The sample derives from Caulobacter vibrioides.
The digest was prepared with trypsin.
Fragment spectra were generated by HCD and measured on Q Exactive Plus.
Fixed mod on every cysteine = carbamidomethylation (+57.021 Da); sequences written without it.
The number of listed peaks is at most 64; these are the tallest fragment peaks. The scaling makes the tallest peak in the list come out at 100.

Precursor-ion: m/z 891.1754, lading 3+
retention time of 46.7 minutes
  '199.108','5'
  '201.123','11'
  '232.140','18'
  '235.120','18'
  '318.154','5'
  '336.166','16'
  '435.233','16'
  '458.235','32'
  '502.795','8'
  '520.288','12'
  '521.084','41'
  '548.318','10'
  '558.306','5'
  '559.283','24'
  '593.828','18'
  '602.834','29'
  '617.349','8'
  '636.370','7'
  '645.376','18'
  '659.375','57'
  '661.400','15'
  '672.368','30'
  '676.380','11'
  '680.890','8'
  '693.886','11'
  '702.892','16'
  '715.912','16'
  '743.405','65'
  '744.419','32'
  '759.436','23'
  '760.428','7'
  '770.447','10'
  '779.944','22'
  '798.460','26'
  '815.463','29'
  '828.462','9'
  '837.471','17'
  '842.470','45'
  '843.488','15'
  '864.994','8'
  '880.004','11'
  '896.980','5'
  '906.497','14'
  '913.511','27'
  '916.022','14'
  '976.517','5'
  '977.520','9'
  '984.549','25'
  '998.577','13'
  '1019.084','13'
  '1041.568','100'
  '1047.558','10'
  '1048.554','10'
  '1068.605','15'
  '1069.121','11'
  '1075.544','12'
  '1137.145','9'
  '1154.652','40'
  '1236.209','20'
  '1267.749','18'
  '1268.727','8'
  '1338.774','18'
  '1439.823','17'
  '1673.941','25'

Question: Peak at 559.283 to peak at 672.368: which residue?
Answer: The difference is 113.085, which corresponds to leucine or isoleucine (L/I), residue mass 113.084.

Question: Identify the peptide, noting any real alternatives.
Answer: SIPTHVILHPHTALIGAAVALTPEGR, probability 99%

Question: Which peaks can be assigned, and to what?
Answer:
199.108: internal PT
201.123: b2+
232.140: y2+
235.120: internal HP
318.154: internal PTH-H2O
336.166: internal PTH
435.233: internal PTHV
458.235: y4+
520.288: internal PHTAL
548.318: b10++
559.283: y5+
661.400: internal PTHVIL
672.368: y6+
693.886: b13-H2O++
702.892: b13++
743.405: y7+
759.436: b14++
779.944: y16-H2O++
828.462: y17-H2O++
837.471: y17++
842.470: y8+
880.004: b17++
913.511: y9+
984.549: y10+
998.577: b9+
1019.084: y20++
1041.568: y11+
1137.145: y22++
1154.652: y12+
1338.774: y14+
1439.823: y15+
1673.941: y17+

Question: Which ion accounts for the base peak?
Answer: Identity of m/z 1041.568: y11+ - the last 11 residues (GAAVALTPEGR), charge 1+.